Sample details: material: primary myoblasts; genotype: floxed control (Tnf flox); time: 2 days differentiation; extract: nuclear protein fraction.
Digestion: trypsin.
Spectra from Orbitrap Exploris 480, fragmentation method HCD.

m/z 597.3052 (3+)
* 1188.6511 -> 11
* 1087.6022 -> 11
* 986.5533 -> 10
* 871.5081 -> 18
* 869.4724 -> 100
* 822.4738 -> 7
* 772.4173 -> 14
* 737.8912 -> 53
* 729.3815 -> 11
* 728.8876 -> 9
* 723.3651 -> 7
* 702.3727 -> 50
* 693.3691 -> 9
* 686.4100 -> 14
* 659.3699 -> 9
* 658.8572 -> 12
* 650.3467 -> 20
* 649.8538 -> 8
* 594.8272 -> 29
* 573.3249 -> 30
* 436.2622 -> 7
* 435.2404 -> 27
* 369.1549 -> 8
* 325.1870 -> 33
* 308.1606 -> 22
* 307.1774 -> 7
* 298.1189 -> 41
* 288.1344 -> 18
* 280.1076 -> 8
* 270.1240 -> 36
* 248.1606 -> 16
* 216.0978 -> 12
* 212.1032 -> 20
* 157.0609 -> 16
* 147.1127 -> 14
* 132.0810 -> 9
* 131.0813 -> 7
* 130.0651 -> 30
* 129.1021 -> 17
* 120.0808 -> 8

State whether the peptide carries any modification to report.
Modifications to report: none.

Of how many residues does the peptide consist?
Length: 16 residues.

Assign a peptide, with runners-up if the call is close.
{"EWASQTTDGKLPEVTK": "high"}

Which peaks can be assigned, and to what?
y1-H2O at 129.10, y1 at 147.11, int. SQ at 216.10, y2 at 248.16, a2 at 288.13, b2-H2O at 298.12, b3-H2O at 369.15, y8++ at 436.26, y5 at 573.32, y11++ at 594.83, y12-H2O++ at 649.85, y12-NH3++ at 650.35, y12++ at 658.86, y6 at 686.41, y13-H2O++ at 693.37, y13++ at 702.37, y14-H2O++ at 728.89, y14-NH3++ at 729.38, y14++ at 737.89, y9 at 986.55, y10 at 1087.60, y11 at 1188.65

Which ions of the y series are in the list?
y1, y2, y5, y6, y8, y9, y10, y11, y12, y13 and y14.

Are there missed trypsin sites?
The peptide has 1, after K10.

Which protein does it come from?
Serpin H1 (Serpinh1, P19324), residues 174 to 189.